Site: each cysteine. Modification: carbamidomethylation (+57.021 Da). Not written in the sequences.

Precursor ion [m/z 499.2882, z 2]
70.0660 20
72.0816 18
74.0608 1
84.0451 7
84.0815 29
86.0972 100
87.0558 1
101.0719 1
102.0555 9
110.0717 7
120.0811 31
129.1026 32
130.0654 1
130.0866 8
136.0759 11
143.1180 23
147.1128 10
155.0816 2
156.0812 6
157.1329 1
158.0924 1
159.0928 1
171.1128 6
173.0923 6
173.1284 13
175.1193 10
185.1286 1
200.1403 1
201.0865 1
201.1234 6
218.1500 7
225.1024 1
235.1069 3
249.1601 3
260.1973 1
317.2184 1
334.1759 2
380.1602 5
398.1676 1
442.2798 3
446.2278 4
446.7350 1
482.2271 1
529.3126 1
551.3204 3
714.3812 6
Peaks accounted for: y1 +K 147.1128, y2 +A 218.1500, y3 +V 317.2184, y5 +SF 551.3204, y6 +Y 714.3812, b2 +GL 171.1128, y1-H2O 129.1026, y1-NH3 130.0866, y2-H2O 200.1403, y2-NH3 201.1234, a2 143.1180, int(SF) 235.1069, int(SFV) 334.1759, imm. V 72.0816, imm. K-NH3 84.0815, imm. L/I 86.0972, imm. F 120.0811, imm. Y 136.0759
Interpretation: GLIYSFVAK
Confidence in the match: 99%
Mods: none; Matched intensity: 72%; Protein: Vesicle-associated membrane protein 727 (VAMP727, Q9M376); Location: 5-13; Organism: Arabidopsis thaliana; Neutral mass: 996.562 Da; Order not shown by the fragments: G1-L2, S5-F6

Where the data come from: Species of origin: Arabidopsis thaliana. The sample: strain: Col-0; material: roots; treatment: naphthyl acetic acid; dose: 5 µM; time: 3 days after treatment (17 days growth); medium: 0.3x Murashige and Skoog, 1% sucrose, liquid; extract: anti-GFP co-immunoprecipitation of crosslinked microsomes. Cleavage enzyme: trypsin. The instrument was Q Exactive.